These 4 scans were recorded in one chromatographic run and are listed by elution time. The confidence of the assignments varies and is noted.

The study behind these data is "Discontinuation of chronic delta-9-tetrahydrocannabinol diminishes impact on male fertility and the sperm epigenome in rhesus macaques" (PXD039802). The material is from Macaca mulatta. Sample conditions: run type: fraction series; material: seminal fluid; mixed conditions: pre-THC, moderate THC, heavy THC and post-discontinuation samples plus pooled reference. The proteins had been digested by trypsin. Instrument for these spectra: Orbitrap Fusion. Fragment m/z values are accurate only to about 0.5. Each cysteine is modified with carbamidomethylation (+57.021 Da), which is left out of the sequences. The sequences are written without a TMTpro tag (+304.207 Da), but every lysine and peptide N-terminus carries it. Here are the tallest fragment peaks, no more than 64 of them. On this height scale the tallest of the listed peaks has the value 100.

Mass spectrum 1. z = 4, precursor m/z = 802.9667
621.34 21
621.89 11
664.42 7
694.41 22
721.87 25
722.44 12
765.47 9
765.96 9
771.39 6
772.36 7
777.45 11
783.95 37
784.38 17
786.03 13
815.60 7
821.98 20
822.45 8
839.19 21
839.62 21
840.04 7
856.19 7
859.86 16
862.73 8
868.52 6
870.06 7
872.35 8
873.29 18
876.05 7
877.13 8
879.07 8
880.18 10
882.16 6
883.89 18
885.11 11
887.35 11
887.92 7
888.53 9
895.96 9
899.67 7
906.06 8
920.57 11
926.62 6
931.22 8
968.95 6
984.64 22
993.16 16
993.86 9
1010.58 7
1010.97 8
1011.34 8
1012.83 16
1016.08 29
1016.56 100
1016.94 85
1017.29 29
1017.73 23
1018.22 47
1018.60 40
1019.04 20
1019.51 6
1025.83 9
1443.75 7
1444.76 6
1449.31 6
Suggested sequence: IQWYKDSLPLDKDNEK
P(correct): 99%
Other possibilities: none
Elemental formula: C122[13C]28H238N26[15N]8O41 | Bond coverage: 7 of 15 | Neutral mass: 3207.838 Da | Residues the ladder does not order: I1-Y4, P9-D11, K12-D13, N14-K16
Fragment annotation:
621.34 21 y5++
621.89 11 unassigned
664.42 7 b5++
694.41 22 y3
721.87 25 b6++
722.44 12 unassigned
765.47 9 b7++
765.96 9 unassigned
771.39 6 unassigned
772.36 7 y12+++
777.45 11 unassigned
783.95 37 y8++
784.38 17 unassigned
786.03 13 unassigned
815.60 7 unassigned
821.98 20 b8++
822.45 8 unassigned
839.19 21 unassigned
839.62 21 unassigned
840.04 7 unassigned
856.19 7 unassigned
859.86 16 unassigned
862.73 8 unassigned
868.52 6 unassigned
870.06 7 unassigned
872.35 8 unassigned
873.29 18 unassigned
876.05 7 unassigned
877.13 8 unassigned
879.07 8 unassigned
880.18 10 unassigned
882.16 6 unassigned
883.89 18 y10++
885.11 11 unassigned
887.35 11 unassigned
887.92 7 unassigned
888.53 9 unassigned
895.96 9 unassigned
899.67 7 unassigned
906.06 8 unassigned
920.57 11 unassigned
926.62 6 unassigned
931.22 8 unassigned
968.95 6 unassigned
984.64 22 b11++
993.16 16 unassigned
993.86 9 unassigned
1010.58 7 unassigned
1010.97 8 unassigned
1011.34 8 unassigned
1012.83 16 unassigned
1016.08 29 unassigned
1016.56 100 unassigned
1016.94 85 unassigned
1017.29 29 unassigned
1017.73 23 unassigned
1018.22 47 unassigned
1018.60 40 unassigned
1019.04 20 unassigned
1019.51 6 unassigned
1025.83 9 unassigned
1443.75 7 unassigned
1444.76 6 unassigned
1449.31 6 unassigned

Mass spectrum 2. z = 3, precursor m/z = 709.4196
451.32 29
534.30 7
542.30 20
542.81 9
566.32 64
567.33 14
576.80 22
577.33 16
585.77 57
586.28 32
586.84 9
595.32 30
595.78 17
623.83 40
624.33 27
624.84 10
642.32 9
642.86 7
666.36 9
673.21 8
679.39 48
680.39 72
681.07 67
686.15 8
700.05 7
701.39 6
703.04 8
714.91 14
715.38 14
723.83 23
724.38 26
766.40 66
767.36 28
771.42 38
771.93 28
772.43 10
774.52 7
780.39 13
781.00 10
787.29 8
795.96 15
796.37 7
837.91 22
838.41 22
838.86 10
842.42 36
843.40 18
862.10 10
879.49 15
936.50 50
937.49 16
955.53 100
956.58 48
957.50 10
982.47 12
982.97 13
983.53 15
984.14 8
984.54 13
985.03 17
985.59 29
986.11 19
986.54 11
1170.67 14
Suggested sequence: no confident match
Neutral mass: 2125.237 Da

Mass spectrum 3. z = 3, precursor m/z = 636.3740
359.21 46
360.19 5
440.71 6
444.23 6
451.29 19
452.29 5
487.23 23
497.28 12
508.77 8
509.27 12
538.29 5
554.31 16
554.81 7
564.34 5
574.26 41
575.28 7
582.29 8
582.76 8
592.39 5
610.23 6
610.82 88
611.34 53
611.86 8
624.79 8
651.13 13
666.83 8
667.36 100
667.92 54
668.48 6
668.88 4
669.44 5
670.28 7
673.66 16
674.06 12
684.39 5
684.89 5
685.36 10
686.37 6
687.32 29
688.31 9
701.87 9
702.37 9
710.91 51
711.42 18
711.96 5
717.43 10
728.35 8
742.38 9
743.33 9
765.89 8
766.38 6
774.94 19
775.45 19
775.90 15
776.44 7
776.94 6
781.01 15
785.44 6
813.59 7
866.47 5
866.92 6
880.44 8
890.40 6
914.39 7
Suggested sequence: GLELYLNLLSQPSR
P(correct): 90%
Other possibilities: none
Elemental formula: C80[13C]7H144N20[15N]2O25 | Bond coverage: 9 of 13 | Neutral mass: 1906.100 Da | Residues the ladder does not order: G1-L4, P12-S13
Fragment annotation:
359.21 46 y3
360.19 5 y3 isotope
440.71 6 unassigned
444.23 6 unassigned
451.29 19 unassigned
452.29 5 unassigned
487.23 23 y4
497.28 12 unassigned
508.77 8 unassigned
509.27 12 unassigned
538.29 5 unassigned
554.31 16 b7++
554.81 7 unassigned
564.34 5 unassigned
574.26 41 y5
575.28 7 y5 isotope
582.29 8 unassigned
582.76 8 unassigned
592.39 5 unassigned
610.23 6 unassigned
610.82 88 b8++
611.34 53 unassigned
611.86 8 unassigned
624.79 8 unassigned
651.13 13 unassigned
666.83 8 unassigned
667.36 100 b9++
667.92 54 unassigned
668.48 6 unassigned
668.88 4 unassigned
669.44 5 unassigned
670.28 7 unassigned
673.66 16 unassigned
674.06 12 unassigned
684.39 5 unassigned
684.89 5 unassigned
685.36 10 unassigned
686.37 6 unassigned
687.32 29 y6
688.31 9 y6 isotope
701.87 9 b10-H2O++
702.37 9 unassigned
710.91 51 b10++
711.42 18 unassigned
711.96 5 unassigned
717.43 10 b4
728.35 8 unassigned
742.38 9 unassigned
743.33 9 unassigned
765.89 8 unassigned
766.38 6 unassigned
774.94 19 unassigned
775.45 19 b11++
775.90 15 unassigned
776.44 7 unassigned
776.94 6 unassigned
781.01 15 unassigned
785.44 6 unassigned
813.59 7 unassigned
866.47 5 unassigned
866.92 6 b13++
880.44 8 b5
890.40 6 unassigned
914.39 7 y8

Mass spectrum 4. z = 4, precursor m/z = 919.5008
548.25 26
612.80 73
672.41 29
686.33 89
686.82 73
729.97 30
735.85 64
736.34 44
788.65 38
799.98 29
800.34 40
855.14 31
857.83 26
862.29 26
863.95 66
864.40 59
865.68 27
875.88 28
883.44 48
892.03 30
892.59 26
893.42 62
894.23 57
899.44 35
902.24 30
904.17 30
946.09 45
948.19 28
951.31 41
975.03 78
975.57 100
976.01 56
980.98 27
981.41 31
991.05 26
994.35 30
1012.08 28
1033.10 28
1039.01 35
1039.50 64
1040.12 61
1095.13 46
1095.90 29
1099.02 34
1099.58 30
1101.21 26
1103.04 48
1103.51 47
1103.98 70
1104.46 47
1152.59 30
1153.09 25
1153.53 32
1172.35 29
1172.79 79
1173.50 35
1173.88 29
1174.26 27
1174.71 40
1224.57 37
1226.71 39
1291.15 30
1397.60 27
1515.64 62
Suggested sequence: RADLTYAEFVQQYAFVRPVILQGLTDNSR
P(correct): 90%
Other possibilities: none
Elemental formula: C160[13C]7H261N43[15N]2O48 | Bond coverage: 11 of 28 | Neutral mass: 3673.974 Da | Residues the ladder does not order: R1-A7, F15-V16, P18-G23, L24-R29
Fragment annotation:
548.25 26 b7++
612.80 73 b8++
672.41 29 unassigned
686.33 89 b9++
686.82 73 unassigned
729.97 30 unassigned
735.85 64 b10++ or y19+++
736.34 44 unassigned
788.65 38 b17+++
799.98 29 b11++
800.34 40 unassigned
855.14 31 unassigned
857.83 26 y15++
862.29 26 unassigned
863.95 66 b12++
864.40 59 unassigned
865.68 27 unassigned
875.88 28 unassigned
883.44 48 unassigned
892.03 30 unassigned
892.59 26 unassigned
893.42 62 y16++
894.23 57 unassigned
899.44 35 unassigned
902.24 30 unassigned
904.17 30 unassigned
946.09 45 unassigned
948.19 28 unassigned
951.31 41 unassigned
975.03 78 y17++
975.57 100 unassigned
976.01 56 unassigned
980.98 27 unassigned
981.41 31 b14++
991.05 26 b23+++
994.35 30 unassigned
1012.08 28 unassigned
1033.10 28 unassigned
1039.01 35 unassigned
1039.50 64 y18++
1040.12 61 unassigned
1095.13 46 unassigned
1095.90 29 unassigned
1099.02 34 unassigned
1099.58 30 y10-NH3
1101.21 26 unassigned
1103.04 48 y19++
1103.51 47 unassigned
1103.98 70 b16++
1104.46 47 unassigned
1152.59 30 y20++
1153.09 25 unassigned
1153.53 32 unassigned
1172.35 29 unassigned
1172.79 79 unassigned
1173.50 35 unassigned
1173.88 29 unassigned
1174.26 27 unassigned
1174.71 40 unassigned
1224.57 37 b8
1226.71 39 unassigned
1291.15 30 y22++
1397.60 27 unassigned
1515.64 62 unassigned